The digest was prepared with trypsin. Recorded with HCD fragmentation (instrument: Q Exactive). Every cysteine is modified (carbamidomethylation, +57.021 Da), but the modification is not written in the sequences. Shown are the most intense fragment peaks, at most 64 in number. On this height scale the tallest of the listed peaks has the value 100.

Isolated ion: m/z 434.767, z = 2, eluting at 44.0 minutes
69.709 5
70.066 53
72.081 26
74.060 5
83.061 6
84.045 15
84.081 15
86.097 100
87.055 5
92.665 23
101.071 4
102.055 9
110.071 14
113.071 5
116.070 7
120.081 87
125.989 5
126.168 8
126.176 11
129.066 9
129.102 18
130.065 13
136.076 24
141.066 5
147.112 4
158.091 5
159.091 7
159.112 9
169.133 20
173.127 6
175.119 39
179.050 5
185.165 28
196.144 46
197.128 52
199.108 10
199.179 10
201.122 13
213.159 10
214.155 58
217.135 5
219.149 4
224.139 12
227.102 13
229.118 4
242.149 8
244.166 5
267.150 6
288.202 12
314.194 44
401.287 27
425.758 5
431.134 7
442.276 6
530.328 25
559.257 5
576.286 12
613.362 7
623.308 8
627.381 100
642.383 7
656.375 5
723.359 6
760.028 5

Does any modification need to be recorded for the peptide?
No.

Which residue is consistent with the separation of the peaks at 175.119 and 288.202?
The gap amounts to 113.083; the matching residue is leucine or isoleucine (L/I) at residue mass 113.084.

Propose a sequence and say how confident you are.
QLPELIR
P(correct): 0.98

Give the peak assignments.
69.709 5 ?
70.066 53 imm. P
72.081 26 ?
74.060 5 ?
83.061 6 ?
84.045 15 imm. E-H2O
84.081 15 ?
86.097 100 imm. L/I
87.055 5 ?
92.665 23 ?
101.071 4 a1
102.055 9 imm. E
110.071 14 ?
113.071 5 ?
116.070 7 ?
120.081 87 ?
125.989 5 ?
126.168 8 ?
126.176 11 ?
129.066 9 ?
129.102 18 ?
130.065 13 ?
136.076 24 ?
141.066 5 ?
147.112 4 ?
158.091 5 y1-NH3
159.091 7 ?
159.112 9 ?
169.133 20 ?
173.127 6 ?
175.119 39 y1
179.050 5 ?
185.165 28 ?
196.144 46 ?
197.128 52 ?
199.108 10 int PE-CO
199.179 10 ?
201.122 13 ?
213.159 10 ?
214.155 58 a2
217.135 5 ?
219.149 4 ?
224.139 12 b2-H2O
227.102 13 int PE
229.118 4 ?
242.149 8 b2
244.166 5 ?
267.150 6 ?
288.202 12 y2
314.194 44 y5++
401.287 27 y3
425.758 5 precursor-H2O++
431.134 7 ?
442.276 6 ?
530.328 25 y4
559.257 5 ?
576.286 12 ?
613.362 7 ?
623.308 8 ?
627.381 100 y5
642.383 7 ?
656.375 5 ?
723.359 6 ?
760.028 5 ?

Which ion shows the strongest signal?
You are looking at imm. L/I at m/z 86.097, which corresponds to the immonium ion of leucine or isoleucine.

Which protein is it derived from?
Thymidine phosphorylase (TYMP, P19971), residues 35 to 41 (shared; other genes: 1).